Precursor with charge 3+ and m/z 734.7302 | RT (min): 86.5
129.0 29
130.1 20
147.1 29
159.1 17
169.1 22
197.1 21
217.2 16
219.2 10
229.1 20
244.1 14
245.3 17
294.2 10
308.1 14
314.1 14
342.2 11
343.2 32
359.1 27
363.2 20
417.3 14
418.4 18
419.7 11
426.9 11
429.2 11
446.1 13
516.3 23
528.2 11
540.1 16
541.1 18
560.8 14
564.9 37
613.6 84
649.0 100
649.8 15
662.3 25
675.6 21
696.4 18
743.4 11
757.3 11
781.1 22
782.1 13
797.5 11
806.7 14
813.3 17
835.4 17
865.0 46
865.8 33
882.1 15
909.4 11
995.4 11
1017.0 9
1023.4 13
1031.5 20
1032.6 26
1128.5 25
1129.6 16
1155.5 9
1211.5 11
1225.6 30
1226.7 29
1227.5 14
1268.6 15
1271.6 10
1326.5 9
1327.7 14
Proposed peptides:
- FAPFNSVITPPPVHYLQFK, 99%
Modifications: none
Calculated monoisotopic mass: 2201.1673 Da
Precursor mass error: +0.6 ppm
Share of listed intensity explained: 36%
Bonds covered: 9 of 18
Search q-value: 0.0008
Peak identities:
- y(1), 147.1
- y(2), 294.2
- y(6), 835.4
- y(6)(2+), 418.4
- y(8), 1031.5
- y(8)(2+), 516.3
- y(9), 1128.5
- y(9)(2+), 564.9
- y(10), 1225.6
- y(10)(2+), 613.6
- y(11), 1326.5
- y(17)(3+), 662.3
- b(2), 219.2
- b(12), 1268.6
- y(1)-H2O, 129.0
- b(13)-H2O(2+), 675.6
- b(16)-H2O(2+), 882.1
- y(9)+i, 1129.6
- y(10)+i, 1226.7

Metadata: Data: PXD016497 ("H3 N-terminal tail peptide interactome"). Origin (species): Xenopus laevis. Proteins were proteolysed with trypsin. Measured on Orbitrap Fusion (HCD). The fragment scans are low resolution (about ±0.5 m/z).